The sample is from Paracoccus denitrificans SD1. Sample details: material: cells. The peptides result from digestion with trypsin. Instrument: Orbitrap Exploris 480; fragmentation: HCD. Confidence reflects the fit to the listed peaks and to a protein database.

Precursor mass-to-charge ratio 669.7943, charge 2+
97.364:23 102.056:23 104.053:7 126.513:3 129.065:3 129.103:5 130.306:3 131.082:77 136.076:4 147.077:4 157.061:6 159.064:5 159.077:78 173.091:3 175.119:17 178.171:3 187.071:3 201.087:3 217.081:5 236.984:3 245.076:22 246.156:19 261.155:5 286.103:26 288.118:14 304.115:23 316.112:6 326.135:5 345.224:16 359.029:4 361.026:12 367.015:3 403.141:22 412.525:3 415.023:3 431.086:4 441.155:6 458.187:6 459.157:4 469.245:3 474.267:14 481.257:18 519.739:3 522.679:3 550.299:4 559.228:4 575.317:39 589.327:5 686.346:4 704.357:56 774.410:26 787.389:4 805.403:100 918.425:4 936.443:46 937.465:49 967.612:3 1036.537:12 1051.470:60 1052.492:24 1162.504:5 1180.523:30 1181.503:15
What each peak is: 175.119 is y1; 246.156 is y2; 345.224 is y3; 474.267 is y4; 575.317 is y5; 704.357 is y6; 805.403 is y7; 936.443 is y8; 1051.470 is y9; 1180.523 is y10; 159.077 is b2; 288.118 is b3; 686.346 is y6-H2O; 787.389 is y7-H2O; 918.425 is y8-H2O; 1162.504 is y10-H2O; 131.082 is a2; 173.091 is int AE-CO; 201.087 is int AE; 217.081 is int ED-CO; 245.076 is int ED; 316.112 is int AED; 102.056 is E immonium; 104.053 is M immonium
Suggested sequence: SAEDMTETEVAR
Confidence: 0.99
Mods: none | Bond coverage: 10 of 11 | Neutral mass: 1337.574 Da